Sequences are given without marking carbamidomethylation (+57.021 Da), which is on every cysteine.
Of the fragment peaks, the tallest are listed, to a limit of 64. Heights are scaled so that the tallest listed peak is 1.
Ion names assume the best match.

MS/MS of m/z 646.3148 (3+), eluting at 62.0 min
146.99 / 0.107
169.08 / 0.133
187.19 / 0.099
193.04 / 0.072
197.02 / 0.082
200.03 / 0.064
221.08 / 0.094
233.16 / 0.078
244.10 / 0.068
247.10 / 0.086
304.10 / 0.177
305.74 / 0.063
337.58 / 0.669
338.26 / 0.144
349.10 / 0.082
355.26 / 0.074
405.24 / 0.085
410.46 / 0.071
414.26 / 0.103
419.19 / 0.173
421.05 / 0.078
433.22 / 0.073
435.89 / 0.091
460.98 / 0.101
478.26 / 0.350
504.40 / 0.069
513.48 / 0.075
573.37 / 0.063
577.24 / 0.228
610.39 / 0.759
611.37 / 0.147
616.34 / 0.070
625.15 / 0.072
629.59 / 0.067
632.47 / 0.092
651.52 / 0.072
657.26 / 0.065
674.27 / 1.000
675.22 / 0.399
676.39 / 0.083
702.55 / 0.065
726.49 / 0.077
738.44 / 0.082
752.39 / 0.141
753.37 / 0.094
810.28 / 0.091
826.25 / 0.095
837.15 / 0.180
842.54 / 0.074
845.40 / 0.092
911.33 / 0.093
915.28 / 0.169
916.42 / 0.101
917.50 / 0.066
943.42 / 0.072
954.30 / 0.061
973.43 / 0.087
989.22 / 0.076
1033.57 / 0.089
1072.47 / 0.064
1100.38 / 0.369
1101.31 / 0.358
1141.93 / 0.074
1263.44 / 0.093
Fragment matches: 146.99 is b2++ | 337.58 is y6++ | 405.24 is b3 | 419.19 is y7++ | 421.05 is y3 | 478.26 is y4 | 577.24 is y5 | 632.47 is b10++ | 657.26 is y6-NH3 | 674.27 is y6 | 675.22 is y6 13C | 752.39 is b6 | 915.28 is b7 | 916.42 is b7 13C | 954.30 is b8-H2O | 1100.38 is b9 | 1263.44 is b10
Putative peptide: KYLMDTYGQYPVGM[Oxidation]VR (prob. 99%)
Modifications: oxidation on M14 | Chemical formula: C87H133N21O25S2 | Calculated mass: 1935.9223 Da | Precursor error: +0.1 ppm | Bond coverage: 9 of 15 | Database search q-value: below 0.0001 | Observed mass: 1935.923 Da | Residues the ladder does not order: K1-Y2, M4-T6, G8-Q9, M14-R16

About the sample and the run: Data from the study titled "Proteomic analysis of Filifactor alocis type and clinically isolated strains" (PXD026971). The sample was taken from Filifactor alocis. Plate-grown cells (FAA, anaerobic, 3 days) suspended in PBS, digested with PreOmics iST kit; nano-LC C18 (EASY-Spray) 110 min gradient, Orbitrap Fusion DDA, HCD ion trap MS/MS; pooled reference sample for Progenesis label-free quantification. Sample details: material: cells; medium: fastidious anaerobe agar; time: 3 days; extract: tryptic digest (PreOmics iST). Digestion of the proteins employed trypsin. These are HCD spectra acquired on Orbitrap Fusion. Fragment masses are of low resolution, good to about 0.5 m/z.